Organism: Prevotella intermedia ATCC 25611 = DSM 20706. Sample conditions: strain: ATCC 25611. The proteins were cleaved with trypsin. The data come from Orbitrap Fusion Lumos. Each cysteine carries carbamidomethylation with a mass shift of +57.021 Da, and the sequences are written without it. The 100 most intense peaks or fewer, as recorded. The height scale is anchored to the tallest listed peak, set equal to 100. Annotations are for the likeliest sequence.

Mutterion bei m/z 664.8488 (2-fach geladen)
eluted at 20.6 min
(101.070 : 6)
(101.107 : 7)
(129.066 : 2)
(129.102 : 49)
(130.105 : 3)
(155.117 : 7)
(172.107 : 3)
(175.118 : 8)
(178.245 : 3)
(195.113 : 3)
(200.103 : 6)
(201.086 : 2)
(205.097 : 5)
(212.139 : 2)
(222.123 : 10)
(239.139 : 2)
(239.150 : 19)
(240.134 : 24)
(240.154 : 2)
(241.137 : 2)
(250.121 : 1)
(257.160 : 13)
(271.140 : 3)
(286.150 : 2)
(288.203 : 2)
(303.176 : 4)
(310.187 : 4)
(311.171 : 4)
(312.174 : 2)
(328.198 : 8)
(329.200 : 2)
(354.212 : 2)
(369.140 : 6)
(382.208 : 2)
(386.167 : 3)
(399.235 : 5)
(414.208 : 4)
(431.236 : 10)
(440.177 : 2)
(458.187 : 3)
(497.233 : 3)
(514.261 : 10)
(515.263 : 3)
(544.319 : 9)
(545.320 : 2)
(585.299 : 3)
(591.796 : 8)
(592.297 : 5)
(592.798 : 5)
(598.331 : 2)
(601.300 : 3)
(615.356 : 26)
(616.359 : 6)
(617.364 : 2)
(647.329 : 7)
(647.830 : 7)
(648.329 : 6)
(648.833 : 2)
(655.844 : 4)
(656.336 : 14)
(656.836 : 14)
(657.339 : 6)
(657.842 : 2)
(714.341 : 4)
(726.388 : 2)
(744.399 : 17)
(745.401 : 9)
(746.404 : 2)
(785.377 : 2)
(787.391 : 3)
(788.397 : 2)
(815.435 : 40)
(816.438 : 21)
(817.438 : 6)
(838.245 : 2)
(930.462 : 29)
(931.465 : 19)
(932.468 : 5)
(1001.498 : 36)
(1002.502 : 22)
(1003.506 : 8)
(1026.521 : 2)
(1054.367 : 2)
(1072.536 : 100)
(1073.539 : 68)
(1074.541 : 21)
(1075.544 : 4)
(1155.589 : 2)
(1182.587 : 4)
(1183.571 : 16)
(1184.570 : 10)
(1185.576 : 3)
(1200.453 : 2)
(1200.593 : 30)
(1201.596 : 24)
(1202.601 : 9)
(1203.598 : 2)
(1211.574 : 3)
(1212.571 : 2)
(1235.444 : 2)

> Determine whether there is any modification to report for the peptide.
No reportable modification.

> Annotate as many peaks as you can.
101.070  immonium Q
101.107  a1
172.107  internal-QA-CO
175.118  y1
200.103  internal-QA
201.086  internal-AE
239.150  b2-H2O
240.134  b2-NH3
240.154  b2-H2O isotope
241.137  b2-NH3 isotope
257.160  b2
271.140  internal-QAA
286.150  y2-NH3
303.176  y2
310.187  b3-H2O
311.171  b3-NH3
312.174  b3-NH3 isotope
328.198  b3
329.200  b3 isotope
382.208  b4-NH3
386.167  internal-QAAD
399.235  b4
414.208  y3-NH3
431.236  y3
497.233  b5-NH3
514.261  b5
515.263  b5 isotope
544.319  y4
545.320  y4 isotope
585.299  b6
591.796  y11-H2O^2+
592.297  y11-H2O^2+ isotope
592.798  y11-H2O^2+ 2nd isotope
598.331  y5-NH3
615.356  y5
616.359  y5 isotope
617.364  y5 2nd isotope
655.844  precursor-H2O^2+
656.336  precursor-NH3^2+
656.836  precursor-NH3^2+ isotope
657.339  precursor-NH3^2+ 2nd isotope
657.842  precursor-NH3^2+ 3rd isotope
714.341  b7
726.388  y6-H2O
744.399  y6
745.401  y6 isotope
746.404  y6 2nd isotope
785.377  b8
815.435  y7
816.438  y7 isotope
817.438  y7 2nd isotope
930.462  y8
931.465  y8 isotope
932.468  y8 2nd isotope
1001.498  y9
1002.502  y9 isotope
1003.506  y9 2nd isotope
1026.521  b10
1072.536  y10
1073.539  y10 isotope
1074.541  y10 2nd isotope
1075.544  y10 3rd isotope
1182.587  y11-H2O
1183.571  y11-NH3
1184.570  y11-NH3 isotope
1185.576  y11-NH3 2nd isotope
1200.593  y11
1201.596  y11 isotope
1202.601  y11 2nd isotope
1203.598  y11 3rd isotope

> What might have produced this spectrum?
KQAADAEALQQR (confident)

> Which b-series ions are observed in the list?
b2, b3, b4, b5, b6, b7, b8 and b10.

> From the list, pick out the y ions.
y1, y2, y3, y4, y5, y6, y7, y8, y9, y10 and y11.

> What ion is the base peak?
The m/z 1072.536 peak is y10, meaning the last 10 residues (AADAEALQQR), charge 1+.